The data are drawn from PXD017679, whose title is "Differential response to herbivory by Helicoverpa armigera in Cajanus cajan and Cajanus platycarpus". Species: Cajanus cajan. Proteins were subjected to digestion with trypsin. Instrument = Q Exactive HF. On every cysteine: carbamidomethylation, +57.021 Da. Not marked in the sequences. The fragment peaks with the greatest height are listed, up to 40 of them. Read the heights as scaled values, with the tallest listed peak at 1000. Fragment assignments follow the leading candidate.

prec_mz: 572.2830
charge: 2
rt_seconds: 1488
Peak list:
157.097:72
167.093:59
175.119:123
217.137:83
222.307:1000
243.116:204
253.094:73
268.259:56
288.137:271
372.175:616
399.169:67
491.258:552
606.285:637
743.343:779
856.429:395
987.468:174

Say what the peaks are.
- y1, 175.12
- y4, 491.26
- y5, 606.29
- y6, 743.34
- y6^2, 372.18
- y7, 856.43
- y8, 987.47
- b2, 157.10
- b3, 288.14
- internal HD, 253.09

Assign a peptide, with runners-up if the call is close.
GVMIHDSQTR
Chance of being right: 99%

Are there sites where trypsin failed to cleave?
Missed sites: 0.

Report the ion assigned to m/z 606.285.
The m/z 606.285 peak is y5, meaning the last 5 residues (DSQTR), charge 1+.